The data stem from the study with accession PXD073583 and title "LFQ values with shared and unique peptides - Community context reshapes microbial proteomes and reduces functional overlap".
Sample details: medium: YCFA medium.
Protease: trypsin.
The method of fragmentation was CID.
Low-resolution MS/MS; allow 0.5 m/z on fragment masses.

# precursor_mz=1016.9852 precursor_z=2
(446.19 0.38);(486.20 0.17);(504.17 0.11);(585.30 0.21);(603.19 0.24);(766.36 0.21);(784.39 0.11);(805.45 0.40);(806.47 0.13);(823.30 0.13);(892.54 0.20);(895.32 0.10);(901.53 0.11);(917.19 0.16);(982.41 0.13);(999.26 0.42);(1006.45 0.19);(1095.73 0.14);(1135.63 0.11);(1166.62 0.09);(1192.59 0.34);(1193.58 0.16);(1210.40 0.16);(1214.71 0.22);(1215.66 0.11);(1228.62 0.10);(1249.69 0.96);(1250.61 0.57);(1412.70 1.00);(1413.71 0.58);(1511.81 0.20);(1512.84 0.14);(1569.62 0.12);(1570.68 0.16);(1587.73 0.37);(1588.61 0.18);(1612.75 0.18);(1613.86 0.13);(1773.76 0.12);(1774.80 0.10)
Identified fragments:
446.19,y3
504.17,b5-H2O
603.19,b6-H2O
766.36,b7-H2O
784.39,b7
805.45,y6
806.47,y6 M+1
823.30,b8-H2O
892.54,y7
917.19,y16²⁺
1006.45,y8
1135.63,y9
1192.59,y10
1193.58,y10 M+1
1228.62,b12
1249.69,y11
1250.61,y11 M+1
1412.70,y12
1413.71,y12 M+1
1511.81,y13
1512.84,y13 M+1
1569.62,b15-H2O
1570.68,b15-NH3
1587.73,b15
1588.61,b15 M+1
1612.75,y14
1613.86,y14 M+1
1773.76,b16
1774.80,b16 M+1
Potential peptides:
* EAGYTVYGGENSPYVWLK [99%]
Modifications: none
Chemical formula: C95H133N21O29
Precursor error: -1.0 ppm
Matched intensity: 81%
Bonds covered: 12 of 17
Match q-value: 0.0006
Species: Butyrivibrio fibrisolvens
Stretches of unproven order: E1-A2, G3-Y4, P13-V15, L17-K18